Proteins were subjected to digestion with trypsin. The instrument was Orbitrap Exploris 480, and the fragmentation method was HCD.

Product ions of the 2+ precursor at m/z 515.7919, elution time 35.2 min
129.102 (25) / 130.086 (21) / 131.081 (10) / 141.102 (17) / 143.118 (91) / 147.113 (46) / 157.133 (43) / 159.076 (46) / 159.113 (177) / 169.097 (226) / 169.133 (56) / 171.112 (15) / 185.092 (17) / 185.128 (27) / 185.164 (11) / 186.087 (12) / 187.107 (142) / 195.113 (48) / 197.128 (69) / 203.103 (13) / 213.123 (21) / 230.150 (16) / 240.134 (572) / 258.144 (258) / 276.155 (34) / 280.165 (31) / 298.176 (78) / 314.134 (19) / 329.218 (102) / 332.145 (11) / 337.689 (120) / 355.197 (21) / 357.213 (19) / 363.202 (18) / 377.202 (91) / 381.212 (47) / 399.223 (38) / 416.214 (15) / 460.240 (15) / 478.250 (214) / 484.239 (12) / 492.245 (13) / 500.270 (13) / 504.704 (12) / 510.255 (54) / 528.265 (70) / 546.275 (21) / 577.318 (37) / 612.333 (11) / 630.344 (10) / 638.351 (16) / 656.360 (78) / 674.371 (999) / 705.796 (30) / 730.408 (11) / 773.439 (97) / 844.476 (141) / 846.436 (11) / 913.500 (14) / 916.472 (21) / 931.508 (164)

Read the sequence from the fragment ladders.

The precursor's neutral mass is 1029.569 Da, given m/z 515.7919 and charge 2+.

y ladder as read from the C-terminus, with water plus a proton (19.018) as the base:
y1 147.113: +128.095 = K
y2 276.155: +129.042 = E
y3 377.202: +101.047 = T
y4 478.250: +101.048 = T
y5 577.318: +99.068 = V
y6 674.371: +97.053 = P
y7 773.439: +99.068 = V
y8 844.476: +71.037 = A
y9 931.508: +87.032 = S
Beyond the last y ion, up to the whole peptide (MH+): 99.07 = V

Here is the b series, read from the N-terminus and starting from a proton (1.007):
b2 187.107: +186.100 = possibly S + V (order not shown)
b3 258.144: +71.037 = A
b4 357.213: +99.069 = V

Peptide matched to the spectrum: VSAVPVTTEK, computed mass 1029.571 Da.

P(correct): 99%
Identified fragments: 147.113: y1, 276.155: y2, 377.202: y3, 478.250: y4, 577.318: y5, 674.371: y6, 337.689: y6++, 773.439: y7, 844.476: y8, 931.508: y9, 187.107: b2, 258.144: b3, 357.213: b4, 129.102: y1-H2O, 130.086: y1-NH3, 460.240: y4-H2O, 656.360: y6-H2O, 913.500: y9-H2O, 169.097: b2-H2O, 240.134: b3-H2O, 159.113: a2, 230.150: a3, 329.218: a4, 131.081: int(SA-CO), 143.118: int(AV-CO), 159.076: int(SA), 169.133: int(VP-CO), 171.112: int(AV), 185.092: int(TT-H2O), 197.128: int(VP), 203.103: int(TT), 280.165: int(PVT-H2O), 298.176: int(PVT), 314.134: int(TTE-H2O), 332.145: int(TTE), 355.197: int(SAVP), 399.223: int(PVTT), 528.265: int(PVTTE)